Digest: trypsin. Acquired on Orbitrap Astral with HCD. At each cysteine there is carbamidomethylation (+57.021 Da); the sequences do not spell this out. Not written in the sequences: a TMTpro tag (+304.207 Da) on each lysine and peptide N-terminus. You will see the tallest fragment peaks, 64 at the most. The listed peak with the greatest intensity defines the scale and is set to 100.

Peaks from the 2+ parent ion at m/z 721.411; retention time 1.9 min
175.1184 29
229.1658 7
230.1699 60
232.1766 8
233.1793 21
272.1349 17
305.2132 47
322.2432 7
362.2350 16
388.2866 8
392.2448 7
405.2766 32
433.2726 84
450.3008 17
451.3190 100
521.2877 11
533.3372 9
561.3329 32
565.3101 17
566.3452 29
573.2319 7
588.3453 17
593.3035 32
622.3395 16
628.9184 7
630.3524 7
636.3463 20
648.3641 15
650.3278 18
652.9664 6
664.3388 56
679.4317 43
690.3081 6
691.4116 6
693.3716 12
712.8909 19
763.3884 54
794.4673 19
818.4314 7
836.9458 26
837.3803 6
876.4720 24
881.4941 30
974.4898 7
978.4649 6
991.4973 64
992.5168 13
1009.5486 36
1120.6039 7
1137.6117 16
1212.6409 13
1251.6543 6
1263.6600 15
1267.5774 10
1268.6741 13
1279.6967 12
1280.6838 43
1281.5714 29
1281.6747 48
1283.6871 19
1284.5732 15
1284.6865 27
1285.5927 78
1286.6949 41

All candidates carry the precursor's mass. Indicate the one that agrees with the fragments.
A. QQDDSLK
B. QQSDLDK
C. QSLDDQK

The answer is QQSDLDK, option B.

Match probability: 99%
Matched peaks:
451.3190	y1
433.2726	b1
991.4973	b6
763.3884	b4
305.2132	whole tag
679.4317	y3
1009.5486	y6
561.3329	b2
405.2766	a1
881.4941	y5
566.3452	y2
876.4720	b5
794.4673	y4
712.8909	prec-NH3^2
648.3641	b3
992.5168	y6-NH3
533.3372	a2
630.3524	b3-H2O
974.4898	b6-NH3